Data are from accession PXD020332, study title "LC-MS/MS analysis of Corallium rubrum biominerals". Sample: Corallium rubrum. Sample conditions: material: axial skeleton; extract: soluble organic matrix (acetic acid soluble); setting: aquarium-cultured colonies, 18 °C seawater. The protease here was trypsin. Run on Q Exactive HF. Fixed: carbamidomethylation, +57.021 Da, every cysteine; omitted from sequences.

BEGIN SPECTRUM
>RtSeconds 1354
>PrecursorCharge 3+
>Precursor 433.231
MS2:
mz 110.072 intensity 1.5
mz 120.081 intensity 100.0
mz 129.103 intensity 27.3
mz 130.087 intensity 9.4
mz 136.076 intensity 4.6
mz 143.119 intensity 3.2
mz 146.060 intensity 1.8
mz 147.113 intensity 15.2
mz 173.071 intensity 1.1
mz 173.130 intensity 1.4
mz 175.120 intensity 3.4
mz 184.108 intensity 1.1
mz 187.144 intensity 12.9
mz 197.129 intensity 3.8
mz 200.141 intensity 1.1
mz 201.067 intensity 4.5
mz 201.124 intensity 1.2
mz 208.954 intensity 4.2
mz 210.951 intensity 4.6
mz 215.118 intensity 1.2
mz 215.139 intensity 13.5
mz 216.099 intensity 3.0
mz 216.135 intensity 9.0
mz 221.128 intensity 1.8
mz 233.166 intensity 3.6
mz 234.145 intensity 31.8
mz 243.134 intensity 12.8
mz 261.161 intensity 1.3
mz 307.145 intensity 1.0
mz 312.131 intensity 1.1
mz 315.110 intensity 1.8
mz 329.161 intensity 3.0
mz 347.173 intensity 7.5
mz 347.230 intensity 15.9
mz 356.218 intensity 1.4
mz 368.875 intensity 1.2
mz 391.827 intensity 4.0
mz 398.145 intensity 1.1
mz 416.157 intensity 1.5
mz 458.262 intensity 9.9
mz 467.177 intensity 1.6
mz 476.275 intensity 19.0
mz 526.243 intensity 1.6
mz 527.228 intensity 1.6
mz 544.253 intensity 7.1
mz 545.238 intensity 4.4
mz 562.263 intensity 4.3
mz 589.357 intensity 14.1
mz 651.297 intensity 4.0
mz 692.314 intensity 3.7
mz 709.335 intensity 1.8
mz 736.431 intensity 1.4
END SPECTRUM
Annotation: 120.081 -> imm F, 234.145 -> y2, 129.103 -> y1-H2O, 476.275 -> y4, 347.230 -> y3, 147.113 -> y1, 589.357 -> y5, 215.139 -> IE-CO internal, 243.134 -> IE internal, 458.262 -> y4-H2O, 130.087 -> y1-NH3, 216.135 -> y2-H2O, 347.173 -> b2, 544.253 -> b4-H2O, 545.238 -> b4-NH3, 562.263 -> b4, 233.166 -> FI-CO internal, 329.161 -> b2-H2O, 216.099 -> NT internal, 709.335 -> b5, 173.130 -> LS-CO internal, 736.431 -> y6, 356.218 -> IEL internal, 261.161 -> FI internal, 201.124 -> LS internal
Proposed sequence: KW(+31.99)NTFIELSK
P(correct): 85%
Modified residues: dioxidation on W2
Calculated monoisotopic mass: 1296.6714 Da
Share of listed intensity explained: 81%
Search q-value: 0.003
Observed mass: 1296.671 Da